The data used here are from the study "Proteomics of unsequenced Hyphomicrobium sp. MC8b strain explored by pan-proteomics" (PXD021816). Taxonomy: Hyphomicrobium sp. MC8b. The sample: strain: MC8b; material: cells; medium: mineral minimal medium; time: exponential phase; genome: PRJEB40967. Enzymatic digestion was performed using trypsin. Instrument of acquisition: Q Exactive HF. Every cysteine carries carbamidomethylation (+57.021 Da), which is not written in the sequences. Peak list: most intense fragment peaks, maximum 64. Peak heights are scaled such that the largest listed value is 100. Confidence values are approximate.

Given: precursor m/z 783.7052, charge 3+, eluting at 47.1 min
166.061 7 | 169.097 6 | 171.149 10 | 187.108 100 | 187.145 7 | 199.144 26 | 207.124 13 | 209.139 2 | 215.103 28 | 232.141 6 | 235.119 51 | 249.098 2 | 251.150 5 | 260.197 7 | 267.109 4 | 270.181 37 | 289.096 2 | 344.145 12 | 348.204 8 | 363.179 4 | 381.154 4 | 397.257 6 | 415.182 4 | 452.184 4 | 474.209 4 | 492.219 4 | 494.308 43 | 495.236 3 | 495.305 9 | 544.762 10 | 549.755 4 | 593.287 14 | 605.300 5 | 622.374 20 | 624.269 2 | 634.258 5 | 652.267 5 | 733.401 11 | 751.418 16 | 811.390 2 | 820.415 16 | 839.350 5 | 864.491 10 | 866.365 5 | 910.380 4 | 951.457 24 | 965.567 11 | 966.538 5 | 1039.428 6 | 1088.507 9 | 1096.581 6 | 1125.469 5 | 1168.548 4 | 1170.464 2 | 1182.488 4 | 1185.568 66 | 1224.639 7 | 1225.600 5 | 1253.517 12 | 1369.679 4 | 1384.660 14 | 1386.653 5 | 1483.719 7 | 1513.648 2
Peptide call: DIDAANEHVCGAMTLEGAPHLK
Estimated confidence: very strong
Lower-ranked matches: nothing close
Modifications: only the fixed ones | Molecular formula: C98H157N29O34S2 | Calculated mass: 2348.0889 Da | Mass error: +2.1 ppm | Bond coverage: 13 of 21 | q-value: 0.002
Annotation: 260.197: y2, 289.096: int(CGA), 344.145: b3, 348.204: int(PHL), 363.179: int(GAPH), 381.154: int(NEH), 397.257: y3, 415.182: b4, 474.209: b9-H2O^2, 494.308: y4, 622.374: y6, 733.401: y7-H2O, 751.418: y7, 864.491: y8, 866.365: b8, 1096.581: y10, 1125.469: b10, 1182.488: b11, 1224.639: y12, 1253.517: b12, 1384.660: y13, 1483.719: y14